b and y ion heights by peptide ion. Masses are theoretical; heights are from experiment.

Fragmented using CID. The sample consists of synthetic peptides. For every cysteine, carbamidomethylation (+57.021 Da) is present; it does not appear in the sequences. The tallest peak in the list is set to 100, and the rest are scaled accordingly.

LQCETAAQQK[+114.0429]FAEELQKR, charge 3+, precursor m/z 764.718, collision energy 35
242.15 [3] b(2)
402.18 [2] b(3)
531.22 [1] b(4)
632.27 [1] b(5)
673.40 [1] y(5)
695.88 [1] y(10)(2+)
795.42 [4] y(12)(2+)
830.94 [4] y(13)(2+)
873.48 [1] y(7)
881.47 [12] y(14)(2+)
945.99 [13] y(15)(2+)
1026.00 [100] y(16)(2+)

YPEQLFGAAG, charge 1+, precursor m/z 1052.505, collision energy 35
390.17 [3] b(3)
422.20 [1] y(5)
518.22 [9] b(4)
535.29 [4] y(6)
631.31 [19] b(5)
663.35 [7] y(7)
778.38 [41] b(6)
792.39 [2] y(8)
835.40 [16] b(7)
889.44 [29] y(9)
906.44 [81] b(8)
977.47 [100] b(9)

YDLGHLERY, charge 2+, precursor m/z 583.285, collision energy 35
182.08 [2] y(1)
279.10 [11] b(2)
338.18 [15] y(2)
359.19 [27] y(5)(2+)
387.70 [12] y(6)(2+)
392.18 [2] b(3)
444.24 [100] y(7)(2+)
449.20 [3] b(4)
467.22 [21] y(3)
492.75 [24] b(8)(2+)
501.75 [36] y(8)(2+)
699.35 [10] b(6)
717.37 [20] y(5)
774.39 [32] y(6)
828.39 [4] b(7)
887.47 [11] y(7)
984.49 [2] b(8)
1002.50 [2] y(8)

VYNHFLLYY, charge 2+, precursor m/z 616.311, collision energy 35
182.08 [10] y(1)
263.14 [1] b(2)
345.14 [63] y(2)
444.24 [5] b(7)(2+)
458.23 [9] y(3)
514.24 [2] b(4)
525.77 [68] b(8)(2+)
571.31 [1] y(4)
661.31 [3] b(5)
774.39 [26] b(6)
887.48 [100] b(7)
969.48 [3] y(7)
1050.54 [64] b(8)

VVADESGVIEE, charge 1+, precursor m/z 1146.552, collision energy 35
385.21 [7] b(4)
489.26 [2] y(4)
514.25 [4] b(5)
546.28 [2] y(5)
601.28 [6] b(6)
633.31 [10] y(6)
658.30 [18] b(7)
757.37 [81] b(8)
762.35 [9] y(7)
870.46 [100] b(9)
877.38 [3] y(8)
948.42 [17] y(9)
999.50 [72] b(10)
1047.48 [3] y(10)